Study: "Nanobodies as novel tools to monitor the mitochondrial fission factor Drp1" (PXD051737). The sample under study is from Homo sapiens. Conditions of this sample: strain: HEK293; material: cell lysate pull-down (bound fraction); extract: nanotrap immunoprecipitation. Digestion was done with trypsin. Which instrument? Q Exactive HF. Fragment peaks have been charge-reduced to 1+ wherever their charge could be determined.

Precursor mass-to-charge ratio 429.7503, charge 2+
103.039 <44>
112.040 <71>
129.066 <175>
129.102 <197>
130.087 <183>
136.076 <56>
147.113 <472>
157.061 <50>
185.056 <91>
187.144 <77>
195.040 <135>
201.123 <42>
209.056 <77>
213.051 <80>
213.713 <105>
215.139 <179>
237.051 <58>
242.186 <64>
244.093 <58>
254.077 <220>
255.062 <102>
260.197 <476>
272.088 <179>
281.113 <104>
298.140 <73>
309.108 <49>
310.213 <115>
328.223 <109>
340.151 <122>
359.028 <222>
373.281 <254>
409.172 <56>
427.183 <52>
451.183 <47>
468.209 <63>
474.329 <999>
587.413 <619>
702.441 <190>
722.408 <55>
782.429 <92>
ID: [Acetyl]-NDITLLK
Confidence: 0.85
Mods: acetylation on the N-terminus
Elemental formula: C38H67N9O13
Error: +0.2 ppm
Explained intensity: 75%
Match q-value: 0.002
Measured neutral mass: 857.486 Da
Fragment matches:
103.039 <44> <none>
112.040 <71> <none>
129.066 <175> <a1>
129.102 <197> <y1-H2O>
130.087 <183> <y1-NH3>
136.076 <56> <none>
147.113 <472> <y1>
157.061 <50> <b1>
185.056 <91> <none>
187.144 <77> <IT-CO internal>
195.040 <135> <none>
201.123 <42> <none>
209.056 <77> <none>
213.051 <80> <none>
213.713 <105> <none>
215.139 <179> <IT internal>
237.051 <58> <none>
242.186 <64> <y2-H2O>
244.093 <58> <a2>
254.077 <220> <b2-H2O>
255.062 <102> <b2-NH3>
260.197 <476> <y2>
272.088 <179> <b2>
281.113 <104> <none>
298.140 <73> <none>
309.108 <49> <none>
310.213 <115> <ITL-H2O internal>
328.223 <109> <ITL internal>
340.151 <122> <none>
359.028 <222> <none>
373.281 <254> <y3>
409.172 <56> <none>
427.183 <52> <none>
451.183 <47> <none>
468.209 <63> <b4-H2O>
474.329 <999> <y4>
587.413 <619> <y5>
702.441 <190> <y6>
722.408 <55> <none>
782.429 <92> <none>